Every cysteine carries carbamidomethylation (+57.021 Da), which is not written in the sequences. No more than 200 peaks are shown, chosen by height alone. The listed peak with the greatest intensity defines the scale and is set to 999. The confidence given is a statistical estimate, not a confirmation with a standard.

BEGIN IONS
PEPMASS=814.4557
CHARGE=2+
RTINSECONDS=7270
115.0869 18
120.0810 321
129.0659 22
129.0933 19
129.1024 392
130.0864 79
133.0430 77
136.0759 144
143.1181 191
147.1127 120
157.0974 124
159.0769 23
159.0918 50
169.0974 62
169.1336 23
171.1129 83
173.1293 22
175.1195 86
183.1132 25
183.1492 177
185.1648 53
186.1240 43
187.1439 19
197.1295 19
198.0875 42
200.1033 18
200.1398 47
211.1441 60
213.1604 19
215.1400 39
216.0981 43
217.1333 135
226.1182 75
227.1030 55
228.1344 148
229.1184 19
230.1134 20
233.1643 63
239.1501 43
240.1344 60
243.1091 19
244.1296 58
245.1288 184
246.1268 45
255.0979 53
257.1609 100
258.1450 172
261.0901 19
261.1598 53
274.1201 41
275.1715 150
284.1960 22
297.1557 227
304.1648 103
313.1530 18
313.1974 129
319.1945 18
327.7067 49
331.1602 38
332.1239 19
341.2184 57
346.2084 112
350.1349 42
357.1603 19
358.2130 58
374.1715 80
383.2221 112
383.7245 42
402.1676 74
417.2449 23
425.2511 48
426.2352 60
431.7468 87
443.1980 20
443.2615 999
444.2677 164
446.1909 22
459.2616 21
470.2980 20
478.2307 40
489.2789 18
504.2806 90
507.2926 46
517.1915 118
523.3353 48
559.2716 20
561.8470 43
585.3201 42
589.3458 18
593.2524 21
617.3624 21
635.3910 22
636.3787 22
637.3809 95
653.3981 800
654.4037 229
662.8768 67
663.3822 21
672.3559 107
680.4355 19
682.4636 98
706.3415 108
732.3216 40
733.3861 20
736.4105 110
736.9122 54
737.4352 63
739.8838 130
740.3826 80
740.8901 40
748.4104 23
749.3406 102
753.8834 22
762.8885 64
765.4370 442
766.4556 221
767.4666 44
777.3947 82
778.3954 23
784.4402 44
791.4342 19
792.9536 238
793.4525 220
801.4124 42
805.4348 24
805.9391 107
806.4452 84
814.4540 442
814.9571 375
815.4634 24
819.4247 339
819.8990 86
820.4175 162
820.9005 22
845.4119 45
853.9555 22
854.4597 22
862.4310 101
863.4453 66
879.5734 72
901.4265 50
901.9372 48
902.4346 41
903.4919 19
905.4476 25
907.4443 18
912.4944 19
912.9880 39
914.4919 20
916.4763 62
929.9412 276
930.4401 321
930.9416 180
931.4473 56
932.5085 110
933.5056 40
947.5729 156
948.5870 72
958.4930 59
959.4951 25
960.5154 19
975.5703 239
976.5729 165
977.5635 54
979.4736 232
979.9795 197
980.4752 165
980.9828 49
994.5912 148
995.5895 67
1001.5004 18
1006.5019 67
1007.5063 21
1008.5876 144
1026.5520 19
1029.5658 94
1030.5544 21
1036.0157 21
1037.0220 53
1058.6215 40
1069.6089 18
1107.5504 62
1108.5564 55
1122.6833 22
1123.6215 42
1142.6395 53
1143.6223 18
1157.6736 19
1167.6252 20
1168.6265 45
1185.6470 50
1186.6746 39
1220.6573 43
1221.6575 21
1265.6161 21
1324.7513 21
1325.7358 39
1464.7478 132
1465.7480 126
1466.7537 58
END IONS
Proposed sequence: [Carbamyl]-LFSDKDLIPLPAQK
Est. probability: 90%
Elemental formula: C75H122N18O22
Monoisotopic mass: 1626.8981 Da
Precursor error: -0.8 ppm
Cleavages seen: 11 of 13
Neutral mass: 1626.897 Da
Fragment annotation: y1 (147.1127); y2 (275.1715); y3 (346.2084); y4 (443.2615); y6 (653.3981); y8 (879.5734); y9 (994.5912); y10 (1122.6833); y10²⁺ (561.8470); y12 (1324.7513); y12²⁺ (662.8768); y13²⁺ (736.4105); b1 (157.0974); b2 (304.1648); b6 (749.3406); b7 (862.4310); b10 (1185.6470); y1-NH3 (130.0864); y2-H2O (257.1609); y2-NH3 (258.1450); y4-H2O (425.2511); y4-NH3 (426.2352); y9-NH3 (977.5635); b6-NH3 (732.3216); b8-NH3 (958.4930); b10-NH3 (1168.6265); a1 (129.1024); p-NH3²⁺ (805.9391); p²⁺ (814.4540); internal-PAQ (297.1557); internal-SDK-H2O (313.1530); internal-SDK (331.1602); internal-FSD-H2O (332.1239); internal-FSD (350.1349); internal-SDKD (446.1909); internal-KDLI (470.2980); internal-FSDK (478.2307); internal-PLPAQ (507.2926); imm F (120.0810); y4 13C (444.2677); y6 13C (654.4037); y12²⁺ 13C (663.3822); y13²⁺ 13C (736.9122); p-NH3²⁺ 13C (806.4452); p²⁺ 13C (814.9571); p²⁺ 13C2 (815.4634); b8-NH3 13C (959.4951); y9 13C (995.5895)

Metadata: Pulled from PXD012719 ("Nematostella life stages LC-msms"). Source species: Nematostella vectensis. The proteins were cleaved with trypsin. Instrument and fragmentation method: Q Exactive, HCD.